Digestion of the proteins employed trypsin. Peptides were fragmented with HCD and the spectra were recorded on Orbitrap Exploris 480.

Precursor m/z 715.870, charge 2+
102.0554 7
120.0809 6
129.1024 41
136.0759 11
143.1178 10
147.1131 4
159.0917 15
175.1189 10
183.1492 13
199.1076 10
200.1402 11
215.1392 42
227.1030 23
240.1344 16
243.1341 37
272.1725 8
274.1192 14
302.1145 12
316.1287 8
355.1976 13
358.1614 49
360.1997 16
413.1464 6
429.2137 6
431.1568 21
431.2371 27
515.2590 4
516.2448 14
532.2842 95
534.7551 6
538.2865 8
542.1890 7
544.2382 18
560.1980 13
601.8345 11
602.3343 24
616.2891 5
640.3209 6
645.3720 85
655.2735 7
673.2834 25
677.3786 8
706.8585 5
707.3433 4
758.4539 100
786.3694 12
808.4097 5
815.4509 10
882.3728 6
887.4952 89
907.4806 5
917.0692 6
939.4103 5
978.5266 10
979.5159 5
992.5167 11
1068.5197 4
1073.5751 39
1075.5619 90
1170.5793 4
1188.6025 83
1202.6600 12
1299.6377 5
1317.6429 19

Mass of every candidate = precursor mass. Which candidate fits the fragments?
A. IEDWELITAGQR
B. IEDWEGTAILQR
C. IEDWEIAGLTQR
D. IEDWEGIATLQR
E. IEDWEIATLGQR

IEDWELITAGQR, labeled A.

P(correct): 99%
Peaks accounted for:
758.4539 → y7
532.2842 → y5
887.4952 → y8
645.3720 → y6
1188.6025 → y10
358.1614 → b3
215.1392 → a2
1073.5751 → y9
243.1341 → b2
431.2371 → y4
673.2834 → b5
431.1568 → internal EDW
1317.6429 → y11
544.2382 → b4
360.1997 → y3
159.0917 → immonium W
516.2448 → a4
274.1192 → internal DW-28
560.1980 → internal EDWE
786.3694 → b6
302.1145 → internal DW
175.1189 → y1
316.1287 → internal WE
655.2735 → b5-18
102.0554 → immonium E
413.1464 → internal EDW-18
429.2137 → internal WEL
706.8585 → prec-18(2+)
1299.6377 → y11-18
515.2590 → y5-17